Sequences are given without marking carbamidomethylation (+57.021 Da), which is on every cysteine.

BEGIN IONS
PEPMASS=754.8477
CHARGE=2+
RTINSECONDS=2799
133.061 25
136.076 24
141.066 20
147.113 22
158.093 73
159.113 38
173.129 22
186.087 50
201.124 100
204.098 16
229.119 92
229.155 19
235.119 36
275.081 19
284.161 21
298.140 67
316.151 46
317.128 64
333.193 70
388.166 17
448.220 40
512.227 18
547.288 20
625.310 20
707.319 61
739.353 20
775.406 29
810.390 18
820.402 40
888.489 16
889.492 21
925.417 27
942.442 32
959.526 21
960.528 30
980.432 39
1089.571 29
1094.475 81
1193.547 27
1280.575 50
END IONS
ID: VESVNCICVDWK
Confidence: 0.99
PTMs: only the fixed ones | Chemical formula: C64H101N17O21S2 | Monoisotopic mass: 1507.6799 Da | Mass error: +0.6 ppm | Share of listed intensity explained: 53% | Backbone bonds with an ion: 10 of 11 | Observed mass: 1507.681 Da | Order taken from the database: V1-E2
Peaks accounted for: y1 (147.11), y2 (333.19), y3 (448.22), y4 (547.29), y5 (707.32), y6 (820.40), y7 (980.43), y8 (1094.48), y9 (1193.55), y10 (1280.58), b2 (229.12), b3 (316.15), b3-18 (298.14), a2 (201.12), internal NC (275.08), internal NCI (388.17)

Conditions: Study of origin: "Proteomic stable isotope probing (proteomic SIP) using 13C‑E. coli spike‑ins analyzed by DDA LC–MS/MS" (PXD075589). Recorded for this sample: organism: mouse gut microbiome with Escherichia coli spike-in; material: feces peptides spiked with E. coli peptides; treatment: 13C-labeled E. coli peptide spike-in; dose: 2 atom% 13C. Proteolytic enzyme: trypsin. Tandem mass spectra were obtained on Orbitrap Fusion by means of HCD fragmentation.